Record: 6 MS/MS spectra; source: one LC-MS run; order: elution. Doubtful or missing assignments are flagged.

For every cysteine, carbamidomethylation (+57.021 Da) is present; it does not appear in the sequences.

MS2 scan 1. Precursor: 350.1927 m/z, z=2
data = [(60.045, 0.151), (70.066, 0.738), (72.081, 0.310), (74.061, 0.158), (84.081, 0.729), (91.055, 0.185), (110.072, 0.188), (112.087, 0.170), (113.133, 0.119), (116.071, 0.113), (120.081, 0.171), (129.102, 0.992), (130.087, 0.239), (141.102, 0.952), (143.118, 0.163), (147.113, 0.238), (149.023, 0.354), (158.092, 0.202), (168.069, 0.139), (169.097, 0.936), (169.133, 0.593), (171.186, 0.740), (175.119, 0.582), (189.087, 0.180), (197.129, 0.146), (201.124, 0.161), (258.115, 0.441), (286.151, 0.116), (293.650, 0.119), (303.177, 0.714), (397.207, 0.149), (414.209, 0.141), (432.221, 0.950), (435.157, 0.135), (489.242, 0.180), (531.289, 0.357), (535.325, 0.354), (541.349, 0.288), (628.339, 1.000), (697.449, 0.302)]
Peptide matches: {"APLDAGR": 0.40, "something unlisted": 0.60}
Matched peaks: {"628.34": "y6", "141.10": "a2", "169.10": "b2", "70.07": "imm P", "303.18": "y3", "175.12": "y1", "531.29": "y5", "158.09": "y1-NH3", "112.09": "imm R-NH3", "397.21": "b4", "286.15": "y3-NH3"}

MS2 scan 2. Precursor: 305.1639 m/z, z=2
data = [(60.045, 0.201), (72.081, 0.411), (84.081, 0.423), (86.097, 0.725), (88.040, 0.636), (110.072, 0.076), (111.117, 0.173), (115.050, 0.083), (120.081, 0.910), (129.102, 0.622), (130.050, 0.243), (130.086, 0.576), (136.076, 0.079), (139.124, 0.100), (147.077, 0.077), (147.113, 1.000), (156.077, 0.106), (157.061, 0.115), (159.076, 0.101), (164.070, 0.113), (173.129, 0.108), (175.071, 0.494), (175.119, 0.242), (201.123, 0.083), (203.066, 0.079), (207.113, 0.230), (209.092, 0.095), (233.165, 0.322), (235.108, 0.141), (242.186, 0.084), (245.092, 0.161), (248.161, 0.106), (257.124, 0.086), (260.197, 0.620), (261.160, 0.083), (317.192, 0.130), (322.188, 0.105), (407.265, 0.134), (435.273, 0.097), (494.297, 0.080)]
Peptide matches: not identified

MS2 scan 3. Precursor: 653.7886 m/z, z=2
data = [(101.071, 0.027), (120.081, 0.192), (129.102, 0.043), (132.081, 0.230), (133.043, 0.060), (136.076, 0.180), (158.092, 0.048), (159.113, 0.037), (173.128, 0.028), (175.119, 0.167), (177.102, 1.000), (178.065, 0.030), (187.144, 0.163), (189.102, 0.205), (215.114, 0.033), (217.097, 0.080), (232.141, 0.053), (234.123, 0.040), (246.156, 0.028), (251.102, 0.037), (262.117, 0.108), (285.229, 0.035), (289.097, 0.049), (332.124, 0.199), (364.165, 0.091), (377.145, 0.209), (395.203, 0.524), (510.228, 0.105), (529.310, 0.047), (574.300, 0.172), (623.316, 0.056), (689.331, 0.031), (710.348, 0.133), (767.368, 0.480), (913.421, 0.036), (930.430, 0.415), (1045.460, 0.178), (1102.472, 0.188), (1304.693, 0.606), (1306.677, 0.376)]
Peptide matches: not identified

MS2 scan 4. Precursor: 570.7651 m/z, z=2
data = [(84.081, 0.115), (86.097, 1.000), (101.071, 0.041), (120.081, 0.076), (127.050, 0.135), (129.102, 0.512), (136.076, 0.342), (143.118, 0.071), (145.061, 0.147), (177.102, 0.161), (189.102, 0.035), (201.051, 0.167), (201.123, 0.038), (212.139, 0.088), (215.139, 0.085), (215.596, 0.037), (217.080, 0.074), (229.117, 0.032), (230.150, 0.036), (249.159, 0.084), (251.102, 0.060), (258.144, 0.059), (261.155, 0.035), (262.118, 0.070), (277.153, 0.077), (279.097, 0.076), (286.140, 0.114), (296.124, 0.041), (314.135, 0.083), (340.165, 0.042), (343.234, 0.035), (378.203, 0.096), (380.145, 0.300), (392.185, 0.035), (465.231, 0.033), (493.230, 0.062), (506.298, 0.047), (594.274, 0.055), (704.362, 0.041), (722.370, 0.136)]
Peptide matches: no confident match

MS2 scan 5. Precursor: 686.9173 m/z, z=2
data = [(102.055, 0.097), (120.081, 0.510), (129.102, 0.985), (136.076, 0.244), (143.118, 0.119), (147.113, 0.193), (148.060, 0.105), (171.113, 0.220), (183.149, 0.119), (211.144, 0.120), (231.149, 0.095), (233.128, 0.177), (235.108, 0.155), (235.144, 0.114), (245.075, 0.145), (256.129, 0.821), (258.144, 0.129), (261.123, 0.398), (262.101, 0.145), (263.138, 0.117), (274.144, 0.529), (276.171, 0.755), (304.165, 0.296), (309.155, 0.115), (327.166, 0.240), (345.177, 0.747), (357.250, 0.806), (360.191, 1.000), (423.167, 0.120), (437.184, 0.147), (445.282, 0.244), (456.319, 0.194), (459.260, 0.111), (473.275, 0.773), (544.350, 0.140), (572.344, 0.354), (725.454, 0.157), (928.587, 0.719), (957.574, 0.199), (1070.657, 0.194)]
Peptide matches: no confident match

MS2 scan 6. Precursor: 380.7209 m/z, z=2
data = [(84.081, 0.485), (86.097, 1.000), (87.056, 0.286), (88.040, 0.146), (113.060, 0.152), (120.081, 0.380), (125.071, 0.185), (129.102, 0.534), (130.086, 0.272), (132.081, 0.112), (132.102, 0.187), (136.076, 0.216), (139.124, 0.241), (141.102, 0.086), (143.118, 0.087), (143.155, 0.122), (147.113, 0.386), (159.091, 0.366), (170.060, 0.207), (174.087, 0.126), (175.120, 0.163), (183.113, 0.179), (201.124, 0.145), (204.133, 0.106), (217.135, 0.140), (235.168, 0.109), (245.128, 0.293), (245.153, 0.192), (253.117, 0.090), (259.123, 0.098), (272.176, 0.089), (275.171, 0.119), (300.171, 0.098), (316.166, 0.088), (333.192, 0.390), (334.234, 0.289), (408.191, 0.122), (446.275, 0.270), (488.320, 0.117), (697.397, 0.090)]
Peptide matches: no peptide assigned

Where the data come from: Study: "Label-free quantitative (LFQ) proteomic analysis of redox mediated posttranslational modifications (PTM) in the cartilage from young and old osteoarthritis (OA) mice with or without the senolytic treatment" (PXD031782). Organism of origin: Mus musculus. The peptides result from digestion with trypsin. Data were collected on Q Exactive HF.